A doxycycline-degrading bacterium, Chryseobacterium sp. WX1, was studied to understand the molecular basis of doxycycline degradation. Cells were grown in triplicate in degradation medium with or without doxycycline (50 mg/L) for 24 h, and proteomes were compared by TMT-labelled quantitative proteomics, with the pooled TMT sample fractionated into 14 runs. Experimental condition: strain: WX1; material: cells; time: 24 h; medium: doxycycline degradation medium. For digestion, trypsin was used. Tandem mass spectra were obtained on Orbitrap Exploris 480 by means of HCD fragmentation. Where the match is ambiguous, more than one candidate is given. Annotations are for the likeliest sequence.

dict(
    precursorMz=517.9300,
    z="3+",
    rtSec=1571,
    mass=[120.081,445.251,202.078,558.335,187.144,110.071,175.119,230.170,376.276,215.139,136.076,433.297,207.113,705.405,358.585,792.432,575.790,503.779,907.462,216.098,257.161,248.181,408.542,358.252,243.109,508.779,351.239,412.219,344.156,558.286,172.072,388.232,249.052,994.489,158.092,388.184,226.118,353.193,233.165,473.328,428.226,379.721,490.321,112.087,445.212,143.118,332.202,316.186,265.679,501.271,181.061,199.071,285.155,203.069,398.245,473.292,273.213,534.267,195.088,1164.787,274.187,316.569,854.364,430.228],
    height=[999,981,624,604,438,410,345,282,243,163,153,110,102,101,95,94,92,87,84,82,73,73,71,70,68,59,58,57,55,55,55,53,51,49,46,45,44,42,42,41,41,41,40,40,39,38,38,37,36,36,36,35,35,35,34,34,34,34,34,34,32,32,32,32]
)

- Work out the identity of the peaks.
  175.119,y1
274.187,y2
388.232,y3
445.251,y4
558.335,y5
705.405,y6
792.432,y7
907.462,y8
994.489,y9
215.139,b2
316.186,b3
430.228,b4
558.286,b5
158.092,y1-NH3
257.161,y2-NH3
428.226,y4-NH3
412.219,b4-H2O
187.144,a2
172.072,internal GN
216.098,internal TN
243.109,internal NQ
285.155,internal LGN
344.156,internal TNQ
112.087,R-NH3 immonium
120.081,F immonium

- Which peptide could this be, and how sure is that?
  TLTNQSDSFLGNVR
Estimated probability: 0.99
Lower-ranked matches: none in contention

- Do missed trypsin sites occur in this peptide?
  The peptide contains none.

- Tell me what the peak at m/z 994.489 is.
  The ion y9 accounts for m/z 994.489: the last 9 residues (SDSFLGNVR), charge 1+.

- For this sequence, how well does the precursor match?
  Error in ppm: -0.5 (calculated m/z 517.9302).

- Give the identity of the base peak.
  The ion F immonium accounts for m/z 120.081: the immonium ion of phenylalanine.